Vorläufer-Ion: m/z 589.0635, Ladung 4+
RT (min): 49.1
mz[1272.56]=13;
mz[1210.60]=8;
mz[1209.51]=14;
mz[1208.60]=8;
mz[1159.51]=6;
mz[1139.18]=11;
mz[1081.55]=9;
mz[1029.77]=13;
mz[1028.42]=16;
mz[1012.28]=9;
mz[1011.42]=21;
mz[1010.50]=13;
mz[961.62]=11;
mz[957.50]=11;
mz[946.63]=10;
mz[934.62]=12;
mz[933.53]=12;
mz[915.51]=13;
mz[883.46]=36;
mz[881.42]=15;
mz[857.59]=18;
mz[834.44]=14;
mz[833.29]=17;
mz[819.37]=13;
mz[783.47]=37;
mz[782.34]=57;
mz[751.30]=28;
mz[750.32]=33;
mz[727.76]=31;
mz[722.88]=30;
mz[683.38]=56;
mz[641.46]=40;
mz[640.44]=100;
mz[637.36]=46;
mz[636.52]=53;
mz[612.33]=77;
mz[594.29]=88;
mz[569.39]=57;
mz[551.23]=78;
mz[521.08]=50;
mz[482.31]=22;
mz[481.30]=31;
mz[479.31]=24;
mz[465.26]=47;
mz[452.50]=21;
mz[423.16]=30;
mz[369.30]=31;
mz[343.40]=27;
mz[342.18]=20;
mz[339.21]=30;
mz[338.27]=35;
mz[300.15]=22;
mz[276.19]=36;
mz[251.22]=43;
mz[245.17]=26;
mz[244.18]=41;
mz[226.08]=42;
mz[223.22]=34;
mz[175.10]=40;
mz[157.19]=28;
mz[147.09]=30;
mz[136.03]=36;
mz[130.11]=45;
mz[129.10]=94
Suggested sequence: RVIISAPSADAPM[Oxidation]FVVGVNHEK (prob. 0.99)
Modified residues: oxidation on M13; Formula: C104H169N29O31S; Calculated monoisotopic mass: 2352.2260 Da; Precursor mass error: -0.5 ppm; Bonds covered: 10 of 21; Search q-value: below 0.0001; Source protein: Glyceraldehyde-3-phosphate dehydrogenase (gapdh.L, Q8AY70); Position in protein: 116-137; Species: Xenopus laevis; Precursor neutral mass: 2352.225 Da; Residues the ladder does not order: R1-I3, I4-S5, P7-D10, P12-F14, G17-H20
Fragment ions:
mz[1272.56]=13 y(11);
mz[1210.60]=8 none;
mz[1209.51]=14 none;
mz[1208.60]=8 none;
mz[1159.51]=6 none;
mz[1139.18]=11 none;
mz[1081.55]=9 b(11);
mz[1029.77]=13 none;
mz[1028.42]=16 none;
mz[1012.28]=9 none;
mz[1011.42]=21 none;
mz[1010.50]=13 b(10);
mz[961.62]=11 none;
mz[957.50]=11 none;
mz[946.63]=10 none;
mz[934.62]=12 none;
mz[933.53]=12 none;
mz[915.51]=13 none;
mz[883.46]=36 none;
mz[881.42]=15 y(8);
mz[857.59]=18 y(16)++;
mz[834.44]=14 none;
mz[833.29]=17 none;
mz[819.37]=13 none;
mz[783.47]=37 y(7) iso1;
mz[782.34]=57 y(7);
mz[751.30]=28 none;
mz[750.32]=33 none;
mz[727.76]=31 none;
mz[722.88]=30 none;
mz[683.38]=56 y(6);
mz[641.46]=40 b(6) iso1;
mz[640.44]=100 b(6);
mz[637.36]=46 none;
mz[636.52]=53 none;
mz[612.33]=77 none;
mz[594.29]=88 none;
mz[569.39]=57 b(5);
mz[551.23]=78 none;
mz[521.08]=50 none;
mz[482.31]=22 none;
mz[481.30]=31 none;
mz[479.31]=24 none;
mz[465.26]=47 none;
mz[452.50]=21 none;
mz[423.16]=30 none;
mz[369.30]=31 b(3);
mz[343.40]=27 none;
mz[342.18]=20 y(6)++;
mz[339.21]=30 none;
mz[338.27]=35 none;
mz[300.15]=22 none;
mz[276.19]=36 y(2);
mz[251.22]=43 none;
mz[245.17]=26 none;
mz[244.18]=41 none;
mz[226.08]=42 none;
mz[223.22]=34 none;
mz[175.10]=40 none;
mz[157.19]=28 none;
mz[147.09]=30 y(1);
mz[136.03]=36 none;
mz[130.11]=45 none;
mz[129.10]=94 a(1) or y(1)-H2O

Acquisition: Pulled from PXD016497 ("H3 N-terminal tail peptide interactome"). The specimen is from Xenopus laevis. Sample details: material: egg extract; extract: biotinylated H3.3 N-terminal tail peptide pull-down, streptavidin beads. Peptides were produced with trypsin as the protease. Tandem mass spectra were obtained on Orbitrap Fusion by means of HCD fragmentation. Fragment tolerance: 0.5 m/z.